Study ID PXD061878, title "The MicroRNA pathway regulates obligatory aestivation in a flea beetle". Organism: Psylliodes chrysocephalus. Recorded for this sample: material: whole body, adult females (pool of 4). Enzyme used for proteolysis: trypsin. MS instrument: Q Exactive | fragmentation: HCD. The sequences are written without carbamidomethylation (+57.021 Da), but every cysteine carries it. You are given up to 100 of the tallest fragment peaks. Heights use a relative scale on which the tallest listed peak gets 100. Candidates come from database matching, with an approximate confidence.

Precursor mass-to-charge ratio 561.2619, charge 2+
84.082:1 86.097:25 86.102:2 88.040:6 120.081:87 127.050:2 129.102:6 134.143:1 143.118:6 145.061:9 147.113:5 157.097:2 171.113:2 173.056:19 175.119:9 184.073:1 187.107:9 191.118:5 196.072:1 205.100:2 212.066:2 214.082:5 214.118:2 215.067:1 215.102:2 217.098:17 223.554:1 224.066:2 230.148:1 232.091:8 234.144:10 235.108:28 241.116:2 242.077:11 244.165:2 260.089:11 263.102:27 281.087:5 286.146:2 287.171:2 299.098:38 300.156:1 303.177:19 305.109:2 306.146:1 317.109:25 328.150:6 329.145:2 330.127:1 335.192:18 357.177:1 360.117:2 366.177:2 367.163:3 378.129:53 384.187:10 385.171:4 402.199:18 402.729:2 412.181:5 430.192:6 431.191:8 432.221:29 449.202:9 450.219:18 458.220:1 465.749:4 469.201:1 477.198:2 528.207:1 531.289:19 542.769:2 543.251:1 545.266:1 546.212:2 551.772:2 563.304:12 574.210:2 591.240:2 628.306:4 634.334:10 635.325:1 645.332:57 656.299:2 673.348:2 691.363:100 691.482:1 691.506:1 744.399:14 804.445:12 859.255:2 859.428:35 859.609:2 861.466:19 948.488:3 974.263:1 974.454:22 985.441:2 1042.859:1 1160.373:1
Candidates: {"FDDVNVEGAR": "90%"}
Monoisotopic mass: 1120.5149 Da | Error: -5.0 ppm | Cleavages seen: 8 of 9 | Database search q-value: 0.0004 | Protein: NADH dehydrogenase [ubiquinone] 1 alpha subcomplex subunit 9, mitochondrial (PSYICH_LOCUS11014, A0A9P0GI26) | Residues: 141-150 | Observed mass: 1120.509 Da | Order not shown by the fragments: G8-A9
Fragment matches: 175.12 = y1, 303.18 = y3, 432.22 = y4, 531.29 = y5, 645.33 = y6, 744.40 = y7, 859.43 = y8, 974.45 = y9, 263.10 = b2, 378.13 = b3, 477.20 = b4, 591.24 = b5, 628.31 = y6-NH3, 360.12 = b3-H2O, 574.21 = b5-NH3, 235.11 = a2, 449.20 = a4, 187.11 = internal-DV-CO, 214.12 = internal-VN, 215.10 = internal-DV, 329.15 = internal-DVN, 330.13 = internal-DDV, 357.18 = internal-VEGA, 88.04 = Imm-D, 120.08 = Imm-F
Looks chimeric with: DGSGIGAIDTSK (2+), giving 147.11 = y1, 173.06 = b2, 234.14 = y2, 260.09 = b3, 317.11 = b4, 335.19 = y3, 430.19 = b5, 450.22 = y4, 563.30 = y5, 691.36 = y7, 804.45 = y8, 861.47 = y9